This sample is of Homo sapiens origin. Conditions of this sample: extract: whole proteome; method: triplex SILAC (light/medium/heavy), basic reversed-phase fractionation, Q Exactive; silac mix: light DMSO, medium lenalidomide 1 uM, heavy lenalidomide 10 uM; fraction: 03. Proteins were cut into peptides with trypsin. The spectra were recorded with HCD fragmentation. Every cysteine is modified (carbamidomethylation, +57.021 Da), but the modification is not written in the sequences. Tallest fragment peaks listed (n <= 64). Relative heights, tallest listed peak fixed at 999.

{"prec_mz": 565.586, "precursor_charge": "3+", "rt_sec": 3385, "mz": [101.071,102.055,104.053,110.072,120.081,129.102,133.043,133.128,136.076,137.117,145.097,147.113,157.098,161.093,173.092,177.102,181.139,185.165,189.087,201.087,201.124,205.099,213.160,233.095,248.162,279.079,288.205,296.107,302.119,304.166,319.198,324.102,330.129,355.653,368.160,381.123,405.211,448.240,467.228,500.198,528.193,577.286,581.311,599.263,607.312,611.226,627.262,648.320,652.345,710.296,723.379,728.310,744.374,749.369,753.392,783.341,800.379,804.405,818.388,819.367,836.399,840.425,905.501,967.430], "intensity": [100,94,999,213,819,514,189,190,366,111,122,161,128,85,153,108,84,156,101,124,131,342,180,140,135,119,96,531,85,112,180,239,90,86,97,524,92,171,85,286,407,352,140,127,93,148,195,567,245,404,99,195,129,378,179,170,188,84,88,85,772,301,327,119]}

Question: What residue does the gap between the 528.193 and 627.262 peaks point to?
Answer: Between the peaks lies a gap of 99.069, matching valine (V), for which the residue mass is 99.068.

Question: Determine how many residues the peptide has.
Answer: 15 residues.

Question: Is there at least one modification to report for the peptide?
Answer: The answer is no.

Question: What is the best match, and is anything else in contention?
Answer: CYGFVTMSTAEEATK
How sure: very high, 99%

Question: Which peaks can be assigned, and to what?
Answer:
102.055: imm. E
104.053: imm. M
120.081: imm. F
129.102: y1-H2O
133.043: a1
136.076: imm. Y
145.097: int(TA-CO)
147.113: y1
161.093: int(ST-CO)
173.092: int(TA)
177.102: int(GF-CO)
189.087: int(ST)
201.087: int(AE)
201.124: int(VT)
205.099: int(GF)
233.095: int(TM)
248.162: y2
296.107: a2
304.166: int(GFV)
319.198: y3
324.102: b2
330.129: int(AEE)
368.160: int(YGF)
381.123: b3
405.211: int(GFVT)
448.240: y4
467.228: int(YGFV)
500.198: a4
528.193: b4
577.286: y5
599.263: a5
627.262: b5
648.320: y6
710.296: b6-H2O
728.310: b6
749.369: y7
818.388: y8-H2O
819.367: y8-NH3
836.399: y8